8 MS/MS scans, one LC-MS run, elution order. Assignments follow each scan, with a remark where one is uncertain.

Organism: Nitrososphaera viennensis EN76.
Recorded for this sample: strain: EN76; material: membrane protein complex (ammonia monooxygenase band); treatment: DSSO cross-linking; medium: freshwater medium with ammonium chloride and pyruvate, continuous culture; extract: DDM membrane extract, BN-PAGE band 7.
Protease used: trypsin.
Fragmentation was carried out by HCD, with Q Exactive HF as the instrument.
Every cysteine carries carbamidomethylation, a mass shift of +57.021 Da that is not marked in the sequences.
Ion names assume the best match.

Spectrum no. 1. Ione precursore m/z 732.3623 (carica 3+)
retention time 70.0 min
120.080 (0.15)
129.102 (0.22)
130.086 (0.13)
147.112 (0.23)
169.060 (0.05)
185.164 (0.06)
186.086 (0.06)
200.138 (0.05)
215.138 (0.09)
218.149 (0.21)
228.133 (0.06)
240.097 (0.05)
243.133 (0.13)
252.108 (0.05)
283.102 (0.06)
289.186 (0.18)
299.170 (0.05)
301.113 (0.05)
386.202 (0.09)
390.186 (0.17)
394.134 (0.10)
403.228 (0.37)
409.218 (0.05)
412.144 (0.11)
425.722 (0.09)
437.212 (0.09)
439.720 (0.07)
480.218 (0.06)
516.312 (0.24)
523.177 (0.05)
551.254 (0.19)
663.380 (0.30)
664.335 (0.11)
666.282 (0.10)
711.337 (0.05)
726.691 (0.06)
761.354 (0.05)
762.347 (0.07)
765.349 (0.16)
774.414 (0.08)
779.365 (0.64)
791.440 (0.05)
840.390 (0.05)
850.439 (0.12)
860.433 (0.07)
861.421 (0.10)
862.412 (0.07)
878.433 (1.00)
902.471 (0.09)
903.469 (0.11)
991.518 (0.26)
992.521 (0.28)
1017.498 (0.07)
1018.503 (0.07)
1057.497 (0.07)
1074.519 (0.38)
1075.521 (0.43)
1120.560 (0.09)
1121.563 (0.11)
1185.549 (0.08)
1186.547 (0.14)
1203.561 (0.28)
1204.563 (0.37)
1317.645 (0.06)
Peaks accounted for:
* 147.112 = y1 +K
* 878.433 = y7
* 439.720 = y7²⁺
* 991.518 = y8 +I
* 1018.503 = b10
* 1204.563 = b12 +DA
* 1317.645 = b13 +I
* 129.102 = y1-H2O
* 130.086 = y1-NH3
* 860.433 = y7-H2O
* 861.421 = y15-H2O²⁺
* 1186.547 = b12-H2O
* 726.691 = precursor-NH3³⁺
* 120.080 = immonium F
* 992.521 = y8 M+1
First choice: GLDGIFGRAMDAIEM(ox)LVENK - low, 60%; alternatively other - low, 40%

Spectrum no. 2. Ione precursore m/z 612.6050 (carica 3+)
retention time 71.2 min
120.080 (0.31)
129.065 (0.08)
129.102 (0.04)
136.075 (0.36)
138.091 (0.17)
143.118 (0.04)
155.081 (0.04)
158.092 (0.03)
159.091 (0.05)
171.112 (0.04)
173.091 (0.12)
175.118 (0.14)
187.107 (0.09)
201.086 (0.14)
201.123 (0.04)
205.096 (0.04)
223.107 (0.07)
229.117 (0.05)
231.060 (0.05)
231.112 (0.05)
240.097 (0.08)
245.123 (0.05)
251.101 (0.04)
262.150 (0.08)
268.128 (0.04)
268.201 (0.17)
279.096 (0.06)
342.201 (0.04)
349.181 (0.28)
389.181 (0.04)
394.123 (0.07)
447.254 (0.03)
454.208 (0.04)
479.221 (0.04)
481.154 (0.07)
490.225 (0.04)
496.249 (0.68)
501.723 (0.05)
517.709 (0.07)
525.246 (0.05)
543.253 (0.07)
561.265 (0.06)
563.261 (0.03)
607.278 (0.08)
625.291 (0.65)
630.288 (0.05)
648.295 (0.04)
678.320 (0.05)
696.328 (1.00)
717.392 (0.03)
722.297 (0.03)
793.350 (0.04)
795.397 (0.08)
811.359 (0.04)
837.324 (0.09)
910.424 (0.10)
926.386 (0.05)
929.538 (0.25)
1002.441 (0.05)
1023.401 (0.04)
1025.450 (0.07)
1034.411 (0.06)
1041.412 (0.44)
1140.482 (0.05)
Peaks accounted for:
* 175.118 = y1 +R
* 262.150 = y2 +S
* 349.181 = y3 +S
* 496.249 = y4 +F
* 625.291 = y5 +E
* 696.328 = y6 +A
* 795.397 = y7 +V
* 910.424 = y8 +D
* 1025.450 = y9 +D
* 205.096 = b2 +FG
* 389.181 = b4 +PS
* 490.225 = b5 +T
* 561.265 = b6 +A
* 648.295 = b7 +S
* 811.359 = b8 +Y
* 926.386 = b9 +D
* 1041.412 = b10 +D
* 1140.482 = b11 +V
* 158.092 = y1-NH3
* 245.123 = y2-NH3
* 479.221 = y4-NH3
* 607.278 = y5-H2O
* 678.320 = y6-H2O
* 543.253 = b6-H2O
* 630.288 = b7-H2O
* 793.350 = b8-H2O
* 1023.401 = b10-H2O
* 143.118 = int. VA-CO
* 155.081 = int. GP
* 171.112 = int. VA
* 173.091 = int. TA
* 201.086 = int. AE
* 223.107 = int. SY-CO
* 231.060 = int. DD
* 251.101 = int. SY
* 279.096 = int. YD
* 394.123 = int. YDD
* 481.154 = int. SYDD
* 120.080 = immonium F
* 136.075 = immonium Y
First choice: FGPSTASYDDVAEFSSR - high, 99%
Molecular formula: C80H114N20O30
Calculated mass: 1834.8010 Da

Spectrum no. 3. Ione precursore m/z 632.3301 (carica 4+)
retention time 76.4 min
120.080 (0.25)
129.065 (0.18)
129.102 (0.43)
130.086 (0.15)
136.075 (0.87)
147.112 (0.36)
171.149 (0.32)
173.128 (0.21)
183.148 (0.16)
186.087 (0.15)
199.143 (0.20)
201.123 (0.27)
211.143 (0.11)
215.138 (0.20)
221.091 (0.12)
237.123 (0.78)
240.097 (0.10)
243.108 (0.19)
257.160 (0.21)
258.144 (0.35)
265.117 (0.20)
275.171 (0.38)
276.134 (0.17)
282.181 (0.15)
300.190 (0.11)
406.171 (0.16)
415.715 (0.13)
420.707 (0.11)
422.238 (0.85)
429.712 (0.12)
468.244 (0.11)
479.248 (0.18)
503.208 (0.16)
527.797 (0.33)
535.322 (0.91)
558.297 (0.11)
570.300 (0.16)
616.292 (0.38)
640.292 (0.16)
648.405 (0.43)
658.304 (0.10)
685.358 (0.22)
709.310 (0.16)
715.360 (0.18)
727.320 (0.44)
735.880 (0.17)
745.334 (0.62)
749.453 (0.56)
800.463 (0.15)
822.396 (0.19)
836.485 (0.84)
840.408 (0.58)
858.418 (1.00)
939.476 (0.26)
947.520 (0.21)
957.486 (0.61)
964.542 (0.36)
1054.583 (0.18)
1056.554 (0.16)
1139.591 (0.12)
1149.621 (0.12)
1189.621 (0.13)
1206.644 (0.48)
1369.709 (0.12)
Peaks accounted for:
* 147.112 = y1 +K
* 275.171 = y2 +Q
* 422.238 = y3 +F
* 535.322 = y4 +L
* 648.405 = y5 +I
* 749.453 = y6 +T
* 836.485 = y7 +S
* 964.542 = y8 +Q
* 1149.621 = y10 +GQ
* 1206.644 = y11 +G
* 1369.709 = y12 +Y
* 685.358 = y12²⁺
* 735.880 = y13²⁺ +T
* 658.304 = b6
* 745.334 = b7 +S
* 858.418 = b8 +I
* 429.712 = b8²⁺
* 957.486 = b9 +V
* 479.248 = b9²⁺
* 1056.554 = b10 +V
* 129.102 = y1-H2O
* 130.086 = y1-NH3
* 257.160 = y2-H2O
* 258.144 = y2-NH3
* 947.520 = y8-NH3
* 1189.621 = y11-NH3
* 468.244 = b4-H2O
* 640.292 = b6-H2O
* 727.320 = b7-H2O
* 840.408 = b8-H2O
* 420.707 = b8-H2O²⁺
* 939.476 = b9-H2O
* 1139.591 = b11-H2O
* 570.300 = b11-H2O²⁺
* 215.138 = a2
* 171.149 = int. VV-CO
* 173.128 = int. SI-CO
* 186.087 = int. GQ
* 199.143 = int. VV
* 201.123 = int. SI
* 221.091 = int. YG
* 237.123 = int. TY-CO
* 243.108 = int. GGQ
* 265.117 = int. TY
* 276.134 = int. FQ
* 282.181 = int. SIV-H2O
* 300.190 = int. SIV
* 406.171 = int. YGGQ
* 120.080 = immonium F
* 136.075 = immonium Y
First choice: ELKDGDSIVVTYGGQQSTILFQK - high, 99%
Molecular formula: C112H180N28O38
Calculated mass: 2525.3013 Da

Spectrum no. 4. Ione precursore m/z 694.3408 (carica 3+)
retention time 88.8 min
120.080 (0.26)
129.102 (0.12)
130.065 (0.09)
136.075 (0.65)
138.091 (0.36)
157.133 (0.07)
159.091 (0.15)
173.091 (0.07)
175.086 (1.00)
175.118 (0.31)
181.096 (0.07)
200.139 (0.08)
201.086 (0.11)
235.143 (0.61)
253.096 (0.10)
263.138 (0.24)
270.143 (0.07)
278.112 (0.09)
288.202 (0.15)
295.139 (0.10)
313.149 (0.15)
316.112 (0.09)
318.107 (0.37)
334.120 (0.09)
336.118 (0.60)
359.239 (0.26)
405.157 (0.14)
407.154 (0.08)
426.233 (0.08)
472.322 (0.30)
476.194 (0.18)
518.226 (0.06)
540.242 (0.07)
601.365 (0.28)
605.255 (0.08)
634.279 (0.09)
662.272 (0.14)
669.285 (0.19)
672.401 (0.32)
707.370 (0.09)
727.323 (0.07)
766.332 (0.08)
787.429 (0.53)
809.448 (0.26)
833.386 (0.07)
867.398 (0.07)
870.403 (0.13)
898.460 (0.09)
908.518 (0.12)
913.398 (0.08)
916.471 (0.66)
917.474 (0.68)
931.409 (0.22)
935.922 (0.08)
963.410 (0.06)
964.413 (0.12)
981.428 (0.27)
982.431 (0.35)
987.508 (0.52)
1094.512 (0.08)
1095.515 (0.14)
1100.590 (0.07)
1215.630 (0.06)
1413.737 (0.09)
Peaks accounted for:
* 175.118 = y1 +R
* 288.202 = y2 +I
* 359.239 = y3 +A
* 472.322 = y4 +L
* 601.365 = y5 +E
* 672.401 = y6 +A
* 787.429 = y7 +D
* 916.471 = y8 +E
* 987.508 = y9 +A
* 1100.590 = y10 +L
* 263.138 = b2 +YV
* 540.242 = b5 +GGY
* 669.285 = b6 +E
* 766.332 = b7 +P
* 981.428 = b9 +TN
* 1094.512 = b10 +L
* 898.460 = y8-H2O
* 963.410 = b9-H2O
* 235.143 = a2
* 173.091 = int. AE-CO
* 201.086 = int. AE
* 278.112 = int. GGY
* 295.139 = int. PTN-H2O
* 313.149 = int. PTN
* 316.112 = int. AED
* 407.154 = int. GGYE
* 426.233 = int. PTNL
* 136.075 = immonium Y
* 917.474 = y8 M+1
First choice: YVGGYEPTNLAEDAELAIR - high, 99%
Molecular formula: C92H141N23O32
Calculated mass: 2080.0113 Da

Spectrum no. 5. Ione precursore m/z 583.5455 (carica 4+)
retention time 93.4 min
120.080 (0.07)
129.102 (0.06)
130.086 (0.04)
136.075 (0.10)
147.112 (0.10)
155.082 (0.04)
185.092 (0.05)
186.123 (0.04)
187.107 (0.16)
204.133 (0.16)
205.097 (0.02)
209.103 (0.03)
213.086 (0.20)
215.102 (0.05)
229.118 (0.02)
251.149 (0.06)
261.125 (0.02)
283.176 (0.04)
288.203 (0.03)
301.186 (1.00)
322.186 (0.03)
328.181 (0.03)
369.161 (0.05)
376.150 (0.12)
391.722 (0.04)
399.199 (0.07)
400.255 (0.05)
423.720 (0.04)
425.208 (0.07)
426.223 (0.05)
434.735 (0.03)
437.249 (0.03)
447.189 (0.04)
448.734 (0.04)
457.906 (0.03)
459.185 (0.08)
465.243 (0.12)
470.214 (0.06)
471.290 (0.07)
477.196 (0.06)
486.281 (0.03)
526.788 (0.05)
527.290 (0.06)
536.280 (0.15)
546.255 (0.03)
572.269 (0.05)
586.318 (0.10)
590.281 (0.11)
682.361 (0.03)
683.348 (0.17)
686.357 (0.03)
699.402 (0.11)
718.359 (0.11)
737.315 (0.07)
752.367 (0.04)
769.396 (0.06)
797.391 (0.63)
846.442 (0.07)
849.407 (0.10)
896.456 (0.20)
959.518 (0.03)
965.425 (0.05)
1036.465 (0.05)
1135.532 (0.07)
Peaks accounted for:
* 147.112 = y1 +K
* 204.133 = y2 +G
* 301.186 = y3 +P
* 400.255 = y4 +V
* 471.290 = y5 +A
* 586.318 = y6 +D
* 699.402 = y7 +L
* 846.442 = y8 +M(ox)
* 423.720 = y8²⁺
* 959.518 = y9 +L
* 718.359 = y13²⁺
* 215.102 = b2 +DV
* 328.181 = b3 +I
* 465.243 = b4 +H
* 536.280 = b5 +A
* 683.348 = b6 +F
* 797.391 = b7 +N
* 399.199 = b7²⁺
* 896.456 = b8 +V
* 448.734 = b8²⁺
* 129.102 = y1-H2O
* 130.086 = y1-NH3
* 186.123 = y2-H2O
* 283.176 = y3-H2O
* 391.722 = y8-CH4SO²⁺
* 686.357 = y13-CH4SO²⁺
* 546.255 = b10-NH3²⁺
* 187.107 = a2
* 437.249 = a4
* 769.396 = a7
* 155.082 = int. PG
* 185.092 = int. PD-CO
* 209.103 = int. HA
* 213.086 = int. PD
* 229.118 = int. LD
* 251.149 = int. IH
* 261.125 = int. LM(ox)
* 322.186 = int. IHA
* 376.150 = int. PDY
* 447.189 = int. M(ox)LDA
* 470.214 = int. HAFN
* 477.196 = int. PDYT
* 590.281 = int. PDYTL
* 737.315 = int. PDYTLM(ox)
* 120.080 = immonium F
* 136.075 = immonium Y
First choice: DVIHAFNVPDYTLM(ox)LDAVPGK - high, 99%
Molecular formula: C106H163N25O32S
Calculated mass: 2330.1617 Da

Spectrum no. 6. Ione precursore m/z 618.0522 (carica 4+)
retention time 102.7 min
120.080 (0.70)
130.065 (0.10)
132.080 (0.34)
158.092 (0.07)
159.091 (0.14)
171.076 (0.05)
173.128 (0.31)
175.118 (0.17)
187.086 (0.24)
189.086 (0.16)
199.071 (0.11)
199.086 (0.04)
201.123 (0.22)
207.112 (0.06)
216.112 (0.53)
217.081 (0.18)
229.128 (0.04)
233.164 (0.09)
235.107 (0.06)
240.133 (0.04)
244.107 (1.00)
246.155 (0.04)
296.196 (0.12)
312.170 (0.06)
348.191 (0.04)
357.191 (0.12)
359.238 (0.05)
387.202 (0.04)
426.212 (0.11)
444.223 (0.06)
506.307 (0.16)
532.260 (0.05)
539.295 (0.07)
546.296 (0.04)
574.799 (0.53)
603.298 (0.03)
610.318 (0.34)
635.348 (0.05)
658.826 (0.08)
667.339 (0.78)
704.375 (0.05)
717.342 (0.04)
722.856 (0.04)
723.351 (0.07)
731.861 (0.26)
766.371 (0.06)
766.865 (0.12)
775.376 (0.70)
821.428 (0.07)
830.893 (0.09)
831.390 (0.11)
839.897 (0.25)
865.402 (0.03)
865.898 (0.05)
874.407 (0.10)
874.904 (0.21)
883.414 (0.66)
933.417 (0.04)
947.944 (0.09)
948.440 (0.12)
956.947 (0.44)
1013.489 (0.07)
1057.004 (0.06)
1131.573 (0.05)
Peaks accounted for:
* 175.118 = y1 +R
* 246.155 = y2 +A
* 359.238 = y3 +L
* 506.307 = y4 +F
* 635.348 = y5 +E
* 821.428 = y6 +W
* 574.799 = y9²⁺ +GNR
* 610.318 = y10²⁺ +A
* 667.339 = y11²⁺ +N
* 731.861 = y12²⁺ +E
* 775.376 = y13²⁺ +S
* 839.897 = y14²⁺ +E
* 883.414 = y15²⁺ +S
* 956.947 = y16²⁺ +F
* 1013.489 = y17²⁺ +L
* 1057.004 = y18²⁺ +S
* 244.107 = b2 +GW
* 357.191 = b3 +L
* 444.223 = b4 +S
* 704.375 = b6 +LF
* 158.092 = y1-NH3
* 229.128 = y2-NH3
* 1131.573 = y9-NH3
* 658.826 = y11-NH3²⁺
* 722.856 = y12-H2O²⁺
* 723.351 = y12-NH3²⁺
* 766.371 = y13-H2O²⁺
* 766.865 = y13-NH3²⁺
* 830.893 = y14-H2O²⁺
* 831.390 = y14-NH3²⁺
* 874.407 = y15-H2O²⁺
* 874.904 = y15-NH3²⁺
* 947.944 = y16-H2O²⁺
* 948.440 = y16-NH3²⁺
* 426.212 = b4-H2O
* 539.295 = b5-H2O
* 216.112 = a2
* 173.128 = int. LS-CO
* 189.086 = int. SE-CO
* 199.071 = int. SE-H2O
* 201.123 = int. LS
* 207.112 = int. FS-CO
* 217.081 = int. SE
* 235.107 = int. FS
* 348.191 = int. SLF
* 387.202 = int. WLS
* 120.080 = immonium F
* 159.091 = immonium W
First choice: GWLSLFSESENAGNRWEFLAR - high, 99%
Molecular formula: C112H161N31O33
Calculated mass: 2468.1873 Da

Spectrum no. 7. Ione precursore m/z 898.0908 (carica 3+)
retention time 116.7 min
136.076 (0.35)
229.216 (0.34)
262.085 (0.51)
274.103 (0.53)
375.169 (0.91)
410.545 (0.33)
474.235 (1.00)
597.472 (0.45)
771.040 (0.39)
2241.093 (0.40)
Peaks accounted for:
* 262.085 = b2 +NM(ox)
* 375.169 = b3 +I
* 474.235 = b4 +V
* 274.103 = int. TGD
* 136.076 = immonium Y
First choice: NM(ox)IVPLGGNVDALSDIDPADTYTGDL - low, 60%; alternatively other - low, 40%

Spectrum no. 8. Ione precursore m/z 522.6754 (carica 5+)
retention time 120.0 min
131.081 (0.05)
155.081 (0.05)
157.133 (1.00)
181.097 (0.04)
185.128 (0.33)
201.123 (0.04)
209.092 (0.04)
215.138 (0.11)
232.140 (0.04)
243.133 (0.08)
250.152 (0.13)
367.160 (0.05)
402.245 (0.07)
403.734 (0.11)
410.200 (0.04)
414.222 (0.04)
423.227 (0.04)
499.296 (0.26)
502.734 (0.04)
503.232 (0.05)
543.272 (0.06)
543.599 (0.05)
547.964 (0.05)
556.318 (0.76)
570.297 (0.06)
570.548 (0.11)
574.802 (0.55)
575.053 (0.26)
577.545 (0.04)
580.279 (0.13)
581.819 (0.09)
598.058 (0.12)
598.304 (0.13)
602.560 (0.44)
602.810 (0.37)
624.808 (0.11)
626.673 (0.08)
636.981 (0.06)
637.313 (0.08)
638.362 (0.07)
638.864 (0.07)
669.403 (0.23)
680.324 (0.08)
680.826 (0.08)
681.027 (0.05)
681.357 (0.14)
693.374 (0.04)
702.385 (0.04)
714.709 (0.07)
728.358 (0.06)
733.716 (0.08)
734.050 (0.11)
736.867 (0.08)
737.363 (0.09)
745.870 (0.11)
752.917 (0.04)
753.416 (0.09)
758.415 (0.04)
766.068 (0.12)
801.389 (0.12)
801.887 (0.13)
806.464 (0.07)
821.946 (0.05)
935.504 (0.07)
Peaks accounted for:
* 232.140 = y2 +GR
* 402.245 = y4 +GL
* 499.296 = y5 +P
* 250.152 = y5²⁺
* 556.318 = y6 +G
* 669.403 = y7 +I
* 806.464 = y8 +H
* 403.734 = y8²⁺
* 935.504 = y9 +E
* 581.819 = y11²⁺ +NI
* 638.362 = y12²⁺ +L
* 702.385 = y13²⁺ +Q
* 752.917 = y14²⁺ +T
* 547.964 = y15³⁺ +H
* 626.673 = y17³⁺ +HV
* 681.027 = y18³⁺ +Y
* 714.709 = y19³⁺ +T
* 733.716 = y20³⁺ +G
* 766.068 = y21³⁺ +P
* 185.128 = b2 +AL
* 157.133 = a2
* 155.081 = int. PG
* 215.138 = int. LE-CO
* 243.133 = int. LE
* 638.864 = y12²⁺ M+1
* 734.050 = y20³⁺ M+1
First choice: ALEPGTYHVHTQLNIEHIGPGLGR - high, 99%
Molecular formula: C116H181N35O34
Calculated mass: 2608.3510 Da